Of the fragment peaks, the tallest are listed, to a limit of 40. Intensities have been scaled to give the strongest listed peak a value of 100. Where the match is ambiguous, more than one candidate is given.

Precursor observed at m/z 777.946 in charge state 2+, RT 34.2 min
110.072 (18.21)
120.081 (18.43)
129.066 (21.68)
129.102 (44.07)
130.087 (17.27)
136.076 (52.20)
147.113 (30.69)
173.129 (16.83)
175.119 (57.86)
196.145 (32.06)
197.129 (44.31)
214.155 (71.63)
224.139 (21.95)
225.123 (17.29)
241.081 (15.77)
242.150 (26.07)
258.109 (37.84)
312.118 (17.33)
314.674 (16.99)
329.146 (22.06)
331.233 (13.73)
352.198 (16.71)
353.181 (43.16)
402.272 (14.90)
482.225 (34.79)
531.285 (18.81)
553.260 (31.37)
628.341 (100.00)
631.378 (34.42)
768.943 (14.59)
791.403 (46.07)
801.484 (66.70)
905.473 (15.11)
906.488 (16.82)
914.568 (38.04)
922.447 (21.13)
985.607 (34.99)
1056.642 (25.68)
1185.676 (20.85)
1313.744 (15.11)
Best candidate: QIQEAALGITQAALK
Estimated confidence: 0.99
Mods: none | Formula: C68H119N19O22 | Calculated mass: 1553.8777 Da | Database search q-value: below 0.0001 | Protein: Talin 2 (EmuJ_001166200, A0A068XTY4) | Species: Echinococcus multilocularis | Order taken from the database: Q1-I2, G8-I9, T10-Q11, A13-L14
Labelled peaks:
110.072 (18.21) ?
120.081 (18.43) ?
129.066 (21.68) ?
129.102 (44.07) y1-H2O
130.087 (17.27) y1-NH3
136.076 (52.20) ?
147.113 (30.69) y1
173.129 (16.83) ?
175.119 (57.86) ?
196.145 (32.06) ?
197.129 (44.31) ?
214.155 (71.63) a2
224.139 (21.95) b2-H2O
225.123 (17.29) b2-NH3
241.081 (15.77) ?
242.150 (26.07) b2
258.109 (37.84) int QE
312.118 (17.33) ?
314.674 (16.99) ?
329.146 (22.06) int QEA
331.233 (13.73) y3
352.198 (16.71) b3-H2O
353.181 (43.16) b3-NH3
402.272 (14.90) y4
482.225 (34.79) b4-NH3
531.285 (18.81) ?
553.260 (31.37) b5-NH3
628.341 (100.00) ?
631.378 (34.42) y6
768.943 (14.59) precursor-H2O 2+
791.403 (46.07) ?
801.484 (66.70) y8
905.473 (15.11) ?
906.488 (16.82) ?
914.568 (38.04) y9
922.447 (21.13) ?
985.607 (34.99) y10
1056.642 (25.68) y11
1185.676 (20.85) y12
1313.744 (15.11) y13
Looks chimeric with: KDLYANTVLSGGSTMYPGIADR (3+, m/z 777.06): 175.119 is y1 | 531.285 is y5 | 628.341 is y6 | 791.403 is y7 | 905.473 is b8 | 922.447 is y8

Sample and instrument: The biological source of the sample is Echinococcus multilocularis. Experimental condition: material: metacestode vesicle tissue; method: nanoLC C18, Q Exactive, data-dependent label-free. Protein cleavage by trypsin. The method of fragmentation was HCD.